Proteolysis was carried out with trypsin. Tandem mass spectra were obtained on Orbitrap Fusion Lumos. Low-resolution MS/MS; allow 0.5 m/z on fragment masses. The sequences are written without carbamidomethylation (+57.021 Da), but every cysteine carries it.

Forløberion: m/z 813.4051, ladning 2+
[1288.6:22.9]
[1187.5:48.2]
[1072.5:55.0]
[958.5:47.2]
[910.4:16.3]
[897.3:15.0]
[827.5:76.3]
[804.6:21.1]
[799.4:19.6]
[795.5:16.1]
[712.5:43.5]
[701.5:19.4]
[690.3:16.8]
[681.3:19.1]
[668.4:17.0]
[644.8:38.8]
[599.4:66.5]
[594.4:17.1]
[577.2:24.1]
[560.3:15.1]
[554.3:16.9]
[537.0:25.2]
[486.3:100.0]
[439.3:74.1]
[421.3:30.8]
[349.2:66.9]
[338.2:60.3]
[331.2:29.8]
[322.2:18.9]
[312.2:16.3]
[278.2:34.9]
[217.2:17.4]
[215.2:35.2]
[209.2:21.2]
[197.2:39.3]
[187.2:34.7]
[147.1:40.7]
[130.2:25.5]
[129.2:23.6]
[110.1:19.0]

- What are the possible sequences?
  (-17.03)-QILTDNMDILHAMK - secure, 99%

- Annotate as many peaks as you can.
  147.1 = y1+; 278.2 = y2+; 349.2 = y3+; 486.3 = y4+; 599.4 = y5+; 712.5 = y6+; 827.5 = y7+; 958.5 = y8+; 1072.5 = y9+; 537.0 = y9++; 1187.5 = y10+; 594.4 = y10++; 1288.6 = y11+; 644.8 = y11++; 701.5 = y12++; 338.2 = b3+; 439.3 = b4+; 554.3 = b5+; 668.4 = b6+; 799.4 = b7+; 129.2 = y1-H2O+; 130.2 = y1-NH3+; 331.2 = y3-H2O+; 421.3 = b4-H2O+; 897.3 = b8-NH3+; 197.2 = a2+; 804.6 = precursor-H2O++; 110.1 = Imm-H

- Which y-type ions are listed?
  y1, y2, y3, y4, y5, y6, y7, y8, y9, y10, y11 and y12.